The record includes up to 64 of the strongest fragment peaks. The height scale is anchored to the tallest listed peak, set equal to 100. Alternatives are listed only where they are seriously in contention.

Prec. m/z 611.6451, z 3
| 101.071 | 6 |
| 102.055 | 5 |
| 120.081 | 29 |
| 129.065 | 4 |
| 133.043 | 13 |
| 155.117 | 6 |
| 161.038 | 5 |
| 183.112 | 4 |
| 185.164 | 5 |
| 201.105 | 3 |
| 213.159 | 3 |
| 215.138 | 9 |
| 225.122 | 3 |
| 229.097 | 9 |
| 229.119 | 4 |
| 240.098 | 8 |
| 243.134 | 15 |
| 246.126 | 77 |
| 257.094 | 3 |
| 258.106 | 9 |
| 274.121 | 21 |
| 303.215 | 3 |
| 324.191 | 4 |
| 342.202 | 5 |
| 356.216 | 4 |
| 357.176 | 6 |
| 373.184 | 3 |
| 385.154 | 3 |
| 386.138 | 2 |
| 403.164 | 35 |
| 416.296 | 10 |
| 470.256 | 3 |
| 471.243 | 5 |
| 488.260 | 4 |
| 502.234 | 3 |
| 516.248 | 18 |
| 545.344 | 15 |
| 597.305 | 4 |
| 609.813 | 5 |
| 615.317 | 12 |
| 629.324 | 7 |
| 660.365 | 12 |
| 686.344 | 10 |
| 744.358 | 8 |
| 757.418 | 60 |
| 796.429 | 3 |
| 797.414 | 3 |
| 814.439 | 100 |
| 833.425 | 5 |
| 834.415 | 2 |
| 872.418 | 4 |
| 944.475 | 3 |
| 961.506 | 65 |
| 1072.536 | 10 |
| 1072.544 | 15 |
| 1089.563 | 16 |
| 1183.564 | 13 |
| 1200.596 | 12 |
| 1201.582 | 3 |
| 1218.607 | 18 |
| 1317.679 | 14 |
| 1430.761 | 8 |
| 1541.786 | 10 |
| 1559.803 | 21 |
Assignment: C(cam)LELVEQFGPDELRK (0.99)
Modifications: carbamidomethylation on C1; Monoisotopic mass: 1831.9138 Da; Share of listed intensity explained: 88%; Backbone bonds with an ion: 12 of 14
Ions assigned: 303.22 [y(2) +RK]; 416.30 [y(3) +L]; 545.34 [y(4) +E]; 660.37 [y(5) +D]; 757.42 [y(6) +P]; 814.44 [y(7) +G]; 961.51 [y(8) +F]; 1089.56 [y(9) +Q]; 1218.61 [y(10) +E]; 609.81 [y(10)^2]; 1317.68 [y(11) +V]; 1430.76 [y(12) +L]; 1559.80 [y(13) +E]; 274.12 [b(2) +C(cam)L]; 403.16 [b(3) +E]; 516.25 [b(4) +L]; 615.32 [b(5) +V]; 744.36 [b(6) +E]; 872.42 [b(7) +Q]; 796.43 [y(7)-H2O]; 797.41 [y(7)-NH3]; 944.48 [y(8)-NH3]; 1072.54 [y(9)-NH3]; 1200.60 [y(10)-H2O]; 1201.58 [y(10)-NH3]; 1541.79 [y(13)-H2O]; 385.15 [b(3)-H2O]; 597.31 [b(5)-H2O]; 133.04 [a(1)]; 246.13 [a(2)]; 185.16 [LV-CO internal]; 213.16 [LV internal]; 215.14 [LE-CO internal]; 225.12 [LE-H2O internal]; 229.12 [VE internal]; 240.10 [EQ-H2O internal]; 243.13 [LE internal]; 258.11 [EQ internal]; 324.19 [ELV-H2O internal]; 342.20 [ELV internal]; 356.22 [LEL internal]; 357.18 [VEQ internal]; 471.24 [ELVE internal]; 101.07 [Imm-Q]; 102.06 [Imm-E]; 120.08 [Imm-F]

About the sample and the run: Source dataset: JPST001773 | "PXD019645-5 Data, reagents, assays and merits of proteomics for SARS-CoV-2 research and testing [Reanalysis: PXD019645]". The protease used was trypsin. Which instrument? Orbitrap Fusion Lumos.